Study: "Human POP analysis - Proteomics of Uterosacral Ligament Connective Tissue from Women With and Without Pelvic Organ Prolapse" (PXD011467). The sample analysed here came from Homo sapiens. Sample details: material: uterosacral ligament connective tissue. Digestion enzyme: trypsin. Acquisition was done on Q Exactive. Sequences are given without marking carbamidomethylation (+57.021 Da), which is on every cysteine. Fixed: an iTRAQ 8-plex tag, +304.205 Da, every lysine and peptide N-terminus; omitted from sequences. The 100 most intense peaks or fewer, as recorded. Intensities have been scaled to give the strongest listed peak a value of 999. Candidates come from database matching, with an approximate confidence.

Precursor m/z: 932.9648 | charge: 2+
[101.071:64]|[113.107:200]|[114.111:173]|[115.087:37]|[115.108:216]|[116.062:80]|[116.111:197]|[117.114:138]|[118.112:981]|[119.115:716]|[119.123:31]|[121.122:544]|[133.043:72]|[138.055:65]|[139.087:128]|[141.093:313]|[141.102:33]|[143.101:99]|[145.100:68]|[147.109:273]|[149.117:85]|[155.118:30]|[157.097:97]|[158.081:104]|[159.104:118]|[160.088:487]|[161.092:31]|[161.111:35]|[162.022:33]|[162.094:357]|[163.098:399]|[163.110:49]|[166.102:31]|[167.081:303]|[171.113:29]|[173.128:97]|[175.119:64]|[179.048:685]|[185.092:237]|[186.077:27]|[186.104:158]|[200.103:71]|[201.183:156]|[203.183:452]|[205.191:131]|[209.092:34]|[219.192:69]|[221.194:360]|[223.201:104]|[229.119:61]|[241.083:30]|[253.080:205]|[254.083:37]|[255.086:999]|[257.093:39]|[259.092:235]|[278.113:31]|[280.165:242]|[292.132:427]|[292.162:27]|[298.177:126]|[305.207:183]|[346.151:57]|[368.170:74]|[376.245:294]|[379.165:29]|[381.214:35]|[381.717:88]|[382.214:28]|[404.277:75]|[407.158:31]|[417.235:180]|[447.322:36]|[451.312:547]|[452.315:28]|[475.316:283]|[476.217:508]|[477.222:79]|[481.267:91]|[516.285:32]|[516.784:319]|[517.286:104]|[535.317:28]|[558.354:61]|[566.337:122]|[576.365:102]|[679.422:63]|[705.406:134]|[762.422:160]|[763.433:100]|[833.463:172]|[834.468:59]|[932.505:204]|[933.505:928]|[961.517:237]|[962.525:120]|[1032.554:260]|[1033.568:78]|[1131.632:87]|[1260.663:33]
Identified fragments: 179.048 [y1 +C]; 292.132 [y2 +I]; 379.165 [y3 +S]; 476.217 [y4 +P]; 376.245 [b1 +A]; 475.316 [b2 +V]; 576.365 [b3 +T]; 705.406 [b4 +E]; 762.422 [b5 +G]; 833.463 [b6 +A]; 961.517 [b7 +Q]; 1032.554 [b8 +A]; 1131.632 [b9 +V]; 1260.663 [b10 +E]; 558.354 [b3-18]; 447.322 [a2]; 280.165 [PSI-18 internal]; 298.177 [PSI internal]; 101.071 [imm(Q)]; 133.043 [imm(C(cam))]; 113.107 [reporter ion]; 114.111 [reporter ion]; 115.108 [reporter ion]; 116.111 [reporter ion]; 117.114 [reporter ion]; 118.112 [reporter ion]; 119.115 [reporter ion]; 121.122 [reporter ion]; 477.222 [y4 isotope]; 834.468 [b6 isotope]; 962.525 [b7 isotope]
Best match: AVTEGAQAVEEPSIC
Chance of being right: 99%
Formula: C71[13C]7H129N20[15N]O29S | Calculated monoisotopic mass: 1863.9191 Da | Error: -2.2 ppm | Bonds covered: 14 of 14 | From protein: NADH-ubiquinone oxidoreductase 75 kDa subunit, mitochondrial (NDUFS1, P28331) | Residues: 713-727 | Measured neutral mass: 1863.915 Da